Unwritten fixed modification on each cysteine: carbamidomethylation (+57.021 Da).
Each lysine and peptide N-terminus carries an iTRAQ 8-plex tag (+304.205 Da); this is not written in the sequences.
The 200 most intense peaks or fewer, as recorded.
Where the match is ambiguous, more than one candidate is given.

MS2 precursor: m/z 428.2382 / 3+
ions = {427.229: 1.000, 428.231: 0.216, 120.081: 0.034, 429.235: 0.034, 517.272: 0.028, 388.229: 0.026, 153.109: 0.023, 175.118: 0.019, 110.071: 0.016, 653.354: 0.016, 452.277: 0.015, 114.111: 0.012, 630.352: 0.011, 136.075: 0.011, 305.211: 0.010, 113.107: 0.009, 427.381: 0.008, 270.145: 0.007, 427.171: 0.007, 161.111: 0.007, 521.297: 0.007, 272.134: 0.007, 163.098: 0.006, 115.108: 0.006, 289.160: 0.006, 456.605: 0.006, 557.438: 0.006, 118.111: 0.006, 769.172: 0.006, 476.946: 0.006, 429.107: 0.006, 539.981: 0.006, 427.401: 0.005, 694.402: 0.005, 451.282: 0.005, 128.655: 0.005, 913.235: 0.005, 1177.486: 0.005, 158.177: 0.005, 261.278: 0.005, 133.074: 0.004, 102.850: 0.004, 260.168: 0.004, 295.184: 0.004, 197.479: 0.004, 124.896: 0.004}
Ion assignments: 175.118 -> y1 +R | 289.160 -> y2 +N | 388.229 -> y3 +V | 517.272 -> y4 +E | 630.352 -> y5 +I | 452.277 -> b1 +F | 653.354 -> b3 +SN | 272.134 -> y2-NH3 | 521.297 -> b2-H2O | 428.231 -> precursor+++ | 305.211 -> cleaved tag | 113.107 -> reporter ion | 114.111 -> reporter ion | 115.108 -> reporter ion | 118.111 -> reporter ion
Putative peptide: FSNIEVNR - 99%
Chemical formula: C49[13C]7H91N16[15N]O17 | Calculated monoisotopic mass: 1281.6984 Da | Matched intensity: 24% | Bond coverage: 6 of 7 | Neutral mass: 1281.693 Da

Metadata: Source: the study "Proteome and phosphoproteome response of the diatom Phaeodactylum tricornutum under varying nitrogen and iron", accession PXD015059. The sample under study is from Phaeodactylum tricornutum. Sample conditions: material: cells; fraction: fraction 2. What were the spectra measured on? LTQ Orbitrap Velos.